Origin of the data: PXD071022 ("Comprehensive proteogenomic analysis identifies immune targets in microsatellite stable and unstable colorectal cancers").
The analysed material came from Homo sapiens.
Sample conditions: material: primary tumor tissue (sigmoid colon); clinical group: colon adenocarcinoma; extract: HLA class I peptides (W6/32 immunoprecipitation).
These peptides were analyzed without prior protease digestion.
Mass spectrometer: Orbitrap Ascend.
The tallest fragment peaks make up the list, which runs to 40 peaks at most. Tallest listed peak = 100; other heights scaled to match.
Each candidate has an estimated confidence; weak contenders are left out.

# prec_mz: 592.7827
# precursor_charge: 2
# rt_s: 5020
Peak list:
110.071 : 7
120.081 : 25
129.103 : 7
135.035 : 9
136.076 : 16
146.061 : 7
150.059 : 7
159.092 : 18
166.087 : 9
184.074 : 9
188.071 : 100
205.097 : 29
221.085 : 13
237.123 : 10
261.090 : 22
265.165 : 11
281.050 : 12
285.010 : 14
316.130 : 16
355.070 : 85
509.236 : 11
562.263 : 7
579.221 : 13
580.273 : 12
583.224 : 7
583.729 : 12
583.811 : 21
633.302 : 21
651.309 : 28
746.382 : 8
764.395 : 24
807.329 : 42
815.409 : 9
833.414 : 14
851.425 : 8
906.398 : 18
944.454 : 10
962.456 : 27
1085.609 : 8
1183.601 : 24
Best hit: EELHAALSEW
P(correct): 0.99
Mods: none; Cleavages seen: 6 of 9; From protein: E3 ubiquitin-protein ligase TRIM31 (TRIM31, Q9BZY9); Position in protein: 402-411; Precursor neutral mass: 1183.551 Da
Fragment assignments:
205.097  y1
509.236  b4
580.273  b5
651.309  b6
764.395  b7
851.425  b8
316.130  y2-H2O
562.263  b5-H2O
633.302  b6-H2O
746.382  b7-H2O
833.414  b8-H2O
962.456  b9-H2O
110.071  imm. H
159.092  imm. W